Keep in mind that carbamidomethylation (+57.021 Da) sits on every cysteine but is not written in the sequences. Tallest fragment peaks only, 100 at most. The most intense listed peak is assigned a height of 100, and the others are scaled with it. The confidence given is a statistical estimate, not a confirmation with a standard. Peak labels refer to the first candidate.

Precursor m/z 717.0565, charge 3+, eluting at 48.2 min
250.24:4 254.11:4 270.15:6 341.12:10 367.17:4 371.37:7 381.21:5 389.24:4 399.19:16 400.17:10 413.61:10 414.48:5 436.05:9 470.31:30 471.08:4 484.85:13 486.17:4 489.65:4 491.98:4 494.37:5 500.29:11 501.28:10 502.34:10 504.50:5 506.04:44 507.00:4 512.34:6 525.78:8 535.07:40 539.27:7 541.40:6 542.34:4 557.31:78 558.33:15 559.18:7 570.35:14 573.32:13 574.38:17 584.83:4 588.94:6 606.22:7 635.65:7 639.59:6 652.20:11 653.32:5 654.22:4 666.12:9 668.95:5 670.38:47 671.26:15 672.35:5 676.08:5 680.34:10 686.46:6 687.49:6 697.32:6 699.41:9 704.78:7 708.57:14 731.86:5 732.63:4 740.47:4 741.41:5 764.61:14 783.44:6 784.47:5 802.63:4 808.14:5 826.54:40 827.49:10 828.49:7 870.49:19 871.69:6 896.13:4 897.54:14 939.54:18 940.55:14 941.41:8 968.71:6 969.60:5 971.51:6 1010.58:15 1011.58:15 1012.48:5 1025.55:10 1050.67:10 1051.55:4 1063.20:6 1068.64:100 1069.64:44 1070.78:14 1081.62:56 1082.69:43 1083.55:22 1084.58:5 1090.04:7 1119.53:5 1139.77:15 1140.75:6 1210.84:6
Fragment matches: 270.15: b2, 381.21: y3-18, 399.19: y3, 436.05: y8^2 or y13-18^3, 470.31: b9^2, 484.85: y15^3, 500.29: y4, 506.04: b10^2, 535.07: y10^2, 541.40: b11^2, 557.31: y5, 558.33: y5+i, 570.35: y11^2, 670.38: y6, 671.26: y6+i, 680.34: b6-18, 740.47: b15^2, 783.44: y7, 826.54: b8, 870.49: y8, 871.69: y8+i, 939.54: b9, 971.51: y9, 1010.58: b10, 1068.64: y10, 1069.64: y10+i, 1081.62: b11, 1082.69: b11+i, 1139.77: y11, 1140.75: y11+i
Proposed sequence: IRPEAMAGLAAPTSILGTSHR
How sure: confident
PTMs: none | Molecular formula: C92H157N29O28S | Theoretical neutral mass: 2148.1474 Da | Cleavages seen: 13 of 20 | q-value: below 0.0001 | Protein: Phosphoserine aminotransferase (serC, A0A9X5LTG5) | Taxon: Cutibacterium granulosum

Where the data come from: Organism(s): Cutibacterium granulosum DSM 20700. Digestion of the proteins employed trypsin. Instrument: Orbitrap Fusion Lumos (fragmentation by CID). MS2 resolution: low (0.5 m/z tolerance).